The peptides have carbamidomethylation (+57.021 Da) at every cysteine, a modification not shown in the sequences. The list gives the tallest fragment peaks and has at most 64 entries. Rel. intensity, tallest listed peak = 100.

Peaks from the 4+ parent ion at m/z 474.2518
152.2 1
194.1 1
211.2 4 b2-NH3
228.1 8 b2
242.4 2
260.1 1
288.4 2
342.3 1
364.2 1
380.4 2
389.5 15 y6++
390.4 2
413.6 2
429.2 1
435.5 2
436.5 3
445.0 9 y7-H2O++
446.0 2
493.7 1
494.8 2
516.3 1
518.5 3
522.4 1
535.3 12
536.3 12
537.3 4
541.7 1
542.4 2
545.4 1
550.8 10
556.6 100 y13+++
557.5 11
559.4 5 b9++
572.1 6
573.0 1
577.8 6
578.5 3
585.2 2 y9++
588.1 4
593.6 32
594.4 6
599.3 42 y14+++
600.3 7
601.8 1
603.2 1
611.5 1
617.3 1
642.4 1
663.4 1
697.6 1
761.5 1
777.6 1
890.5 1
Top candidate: VQNIRDM(+15.99)DELKTFLR
Confidence in the match: 99%
Intensity explained: 54% | Bond coverage: 4 of 14 | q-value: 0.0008 | Protein: Thioredoxin domain-containing protein 8 (TXNDC8, A0A8D0J108) | Location: 2-16 | Measured neutral mass: 1892.978 Da | Residues whose order the peaks leave open: N3-D6, M7-E9, L10-R15

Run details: In terms of species, the sample is from Sus scrofa domesticus. Sample details: strain: Pietrain; material: epididymal spermatozoa; health: mature fertile; fraction: gel band 18; extract: SDS extraction, SDS-PAGE in-gel tryptic digest. Protein digestion was performed with trypsin. Spectra from LTQ Orbitrap Velos, fragmentation method CID. Low-resolution MS/MS; allow 0.5 m/z on fragment masses.